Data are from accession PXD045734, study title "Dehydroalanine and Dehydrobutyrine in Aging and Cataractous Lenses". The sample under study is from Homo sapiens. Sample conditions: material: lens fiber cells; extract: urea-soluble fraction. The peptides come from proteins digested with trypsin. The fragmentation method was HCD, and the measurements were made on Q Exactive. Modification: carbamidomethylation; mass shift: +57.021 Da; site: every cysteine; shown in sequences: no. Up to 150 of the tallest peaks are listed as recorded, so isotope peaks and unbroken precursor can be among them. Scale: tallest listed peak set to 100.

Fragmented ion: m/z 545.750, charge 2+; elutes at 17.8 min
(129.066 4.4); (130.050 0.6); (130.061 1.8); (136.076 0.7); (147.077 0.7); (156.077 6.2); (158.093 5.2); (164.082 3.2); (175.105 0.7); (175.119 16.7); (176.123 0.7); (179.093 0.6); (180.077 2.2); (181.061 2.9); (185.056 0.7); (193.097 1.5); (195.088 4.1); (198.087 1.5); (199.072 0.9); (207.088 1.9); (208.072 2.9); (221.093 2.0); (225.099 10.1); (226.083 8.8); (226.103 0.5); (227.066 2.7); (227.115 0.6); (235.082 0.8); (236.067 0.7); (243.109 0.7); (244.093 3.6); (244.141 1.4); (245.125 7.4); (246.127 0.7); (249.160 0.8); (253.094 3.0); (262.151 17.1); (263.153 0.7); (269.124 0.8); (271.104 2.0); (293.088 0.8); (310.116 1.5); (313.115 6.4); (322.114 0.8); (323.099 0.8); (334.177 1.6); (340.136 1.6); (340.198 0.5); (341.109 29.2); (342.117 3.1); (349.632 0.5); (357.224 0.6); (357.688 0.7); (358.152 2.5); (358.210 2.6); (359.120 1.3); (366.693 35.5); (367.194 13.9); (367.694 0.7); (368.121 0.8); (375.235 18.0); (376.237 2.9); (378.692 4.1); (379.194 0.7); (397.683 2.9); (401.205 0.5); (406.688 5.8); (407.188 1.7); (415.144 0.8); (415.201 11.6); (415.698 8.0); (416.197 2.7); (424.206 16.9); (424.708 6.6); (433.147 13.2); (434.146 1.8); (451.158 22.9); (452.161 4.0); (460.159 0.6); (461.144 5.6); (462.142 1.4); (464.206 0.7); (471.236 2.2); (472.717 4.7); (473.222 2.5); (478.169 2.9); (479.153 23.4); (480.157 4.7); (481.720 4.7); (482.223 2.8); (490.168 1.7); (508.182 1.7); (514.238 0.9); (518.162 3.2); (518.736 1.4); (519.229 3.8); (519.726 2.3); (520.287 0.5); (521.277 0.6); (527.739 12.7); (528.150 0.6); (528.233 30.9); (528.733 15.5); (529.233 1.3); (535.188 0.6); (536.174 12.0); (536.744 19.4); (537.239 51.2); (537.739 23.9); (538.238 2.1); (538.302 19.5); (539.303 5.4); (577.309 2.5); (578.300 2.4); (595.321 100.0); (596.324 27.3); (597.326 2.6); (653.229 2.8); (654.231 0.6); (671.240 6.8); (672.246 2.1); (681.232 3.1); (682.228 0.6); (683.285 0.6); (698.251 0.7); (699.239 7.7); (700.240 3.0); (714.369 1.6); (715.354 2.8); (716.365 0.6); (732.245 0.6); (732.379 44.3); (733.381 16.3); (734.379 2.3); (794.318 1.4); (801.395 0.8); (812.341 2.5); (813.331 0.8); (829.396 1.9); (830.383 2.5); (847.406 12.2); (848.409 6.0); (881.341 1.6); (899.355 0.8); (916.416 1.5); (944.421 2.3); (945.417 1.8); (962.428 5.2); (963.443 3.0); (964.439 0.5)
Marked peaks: Imm-Y at 136.076 | y1-NH3 at 158.093 | y1 at 175.119 | y1 M+1 at 176.123 | GY-CO internal at 193.097 | HG internal at 195.088 | GY internal at 221.093 | DH-CO internal at 225.099 | b2-H2O at 226.083 | DH-CO internal M+1 at 226.103 | b2-NH3 at 227.066 | b2 at 244.093 | y2-H2O at 244.141 | y2-NH3 at 245.125 | y2-NH3 M+1 at 246.127 | DH internal at 253.094 | y2 at 262.151 | y2 M+1 at 263.153 | DHG internal at 310.116 | GYI internal at 334.177 | b3-H2O at 341.109 | b6-H2O^2 at 349.632 | y3-H2O at 357.224 | y6-H2O^2 at 357.688 | HGY internal at 358.152 | y3-NH3 at 358.210 | b3 at 359.120 | y6^2 at 366.693 | y6^2 M+1 at 367.194 | y6^2 M+2 at 367.694 | DDH internal at 368.121 | y3 at 375.235 | y3 M+1 at 376.237 | y7-H2O^2 at 415.201 | y7-NH3^2 at 415.698 | y7-NH3^2 M+1 at 416.197 | y7^2 at 424.206 | y7^2 M+1 at 424.708 | HGYI internal at 471.236 | y8-H2O^2 at 472.717 | y8-H2O^2 M+1 at 473.222 | b4-H2O at 478.169 | b4-NH3 at 479.153 | b4-NH3 M+1 at 480.157 | y8^2 at 481.720 | y8^2 M+1 at 482.223 | y4-H2O at 520.287 | y4-NH3 at 521.277 | b5-H2O at 535.188 | b5-NH3 at 536.174 | precursor-H2O^2 at 536.744 | precursor-NH3^2 at 537.239 | precursor-NH3^2 M+1 at 537.739 | precursor-NH3^2 M+2 at 538.238 | y4 at 538.302 | y4 M+1 at 539.303 | y5-H2O at 577.309 | y5 at 595.321 | y5 M+1 at 596.324 | y5 M+2 at 597.326 | b6-H2O at 698.251 | b6-NH3 at 699.239 | b6-NH3 M+1 at 700.240 | y6-H2O at 714.369 | y6-NH3 at 715.354 | y6 at 732.379 | y6 M+1 at 733.381 | y6 M+2 at 734.379 | y7-H2O at 829.396 | y7-NH3 at 830.383 | y7 at 847.406 | y7 M+1 at 848.409 | b8-NH3 at 899.355 | y8-H2O at 944.421 | y8-H2O M+1 at 945.417 | y8 at 962.428
Proposed sequence: QDDHGYISR (99%)
Mods: none | Monoisotopic mass: 1089.4839 Da | Bonds covered: 8 of 8 | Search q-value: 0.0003 | Organism: Homo sapiens | Measured neutral mass: 1089.485 Da | Order taken from the database: none